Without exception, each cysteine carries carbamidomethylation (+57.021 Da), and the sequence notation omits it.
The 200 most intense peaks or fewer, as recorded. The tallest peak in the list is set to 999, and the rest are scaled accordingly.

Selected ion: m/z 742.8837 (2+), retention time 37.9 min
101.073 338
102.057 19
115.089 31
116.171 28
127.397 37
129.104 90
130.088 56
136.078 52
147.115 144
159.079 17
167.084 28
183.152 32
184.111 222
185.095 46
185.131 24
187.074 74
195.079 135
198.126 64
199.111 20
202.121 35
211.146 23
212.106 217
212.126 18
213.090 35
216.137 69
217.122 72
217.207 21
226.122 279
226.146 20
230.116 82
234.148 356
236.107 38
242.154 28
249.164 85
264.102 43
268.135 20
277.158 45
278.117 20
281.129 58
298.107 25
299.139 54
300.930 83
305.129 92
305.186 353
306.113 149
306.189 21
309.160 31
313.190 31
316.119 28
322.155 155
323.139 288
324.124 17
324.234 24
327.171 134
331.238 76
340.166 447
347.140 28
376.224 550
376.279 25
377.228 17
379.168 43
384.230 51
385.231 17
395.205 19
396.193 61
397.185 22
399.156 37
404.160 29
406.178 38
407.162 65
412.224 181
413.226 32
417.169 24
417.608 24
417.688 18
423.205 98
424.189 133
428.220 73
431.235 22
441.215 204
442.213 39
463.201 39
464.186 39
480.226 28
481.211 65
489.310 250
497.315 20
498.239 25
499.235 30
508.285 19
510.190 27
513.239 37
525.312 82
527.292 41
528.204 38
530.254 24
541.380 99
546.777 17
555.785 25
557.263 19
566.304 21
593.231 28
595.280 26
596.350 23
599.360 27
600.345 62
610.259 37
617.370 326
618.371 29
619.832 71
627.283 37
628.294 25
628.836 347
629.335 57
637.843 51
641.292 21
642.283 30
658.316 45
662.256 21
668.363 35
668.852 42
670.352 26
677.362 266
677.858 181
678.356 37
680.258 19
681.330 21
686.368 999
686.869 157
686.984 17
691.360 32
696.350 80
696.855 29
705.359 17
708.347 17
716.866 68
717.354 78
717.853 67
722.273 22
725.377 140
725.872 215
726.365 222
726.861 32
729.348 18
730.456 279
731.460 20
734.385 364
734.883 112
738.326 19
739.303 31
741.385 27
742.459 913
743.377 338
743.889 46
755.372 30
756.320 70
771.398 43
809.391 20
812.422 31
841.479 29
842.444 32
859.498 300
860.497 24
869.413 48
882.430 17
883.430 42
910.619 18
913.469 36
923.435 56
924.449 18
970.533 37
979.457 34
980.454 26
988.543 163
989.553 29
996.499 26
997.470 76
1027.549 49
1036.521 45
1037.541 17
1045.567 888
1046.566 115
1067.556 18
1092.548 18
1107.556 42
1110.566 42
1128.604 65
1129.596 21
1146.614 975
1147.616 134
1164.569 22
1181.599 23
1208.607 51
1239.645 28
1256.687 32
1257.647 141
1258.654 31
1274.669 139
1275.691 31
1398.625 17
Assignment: IYTALNQDYQQK (confidence 90%)
Mass error: +14.9 ppm | Bond coverage: 8 of 11 | Observed mass: 1483.753 Da | Order not fixed by the main ion series: I1-Y2, Y9-Q11
Fragment assignments: imm(Q) (101.073), y1-H2O+ (129.104), y1-NH3+ (130.088), imm(Y) (136.078), y1+ (147.115), a2+ (249.164), b2+ (277.158), y6-H2O++ (396.193), b4-H2O+ (431.235), y4+ (566.304), y5+ (681.330), y6+ (809.391), y7+ (923.435), y8+ (1036.521), y9+ (1107.556), y10+ (1208.607)

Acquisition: Protease used: trypsin. Fragmentation: HCD; instrument: Q Exactive HF-X.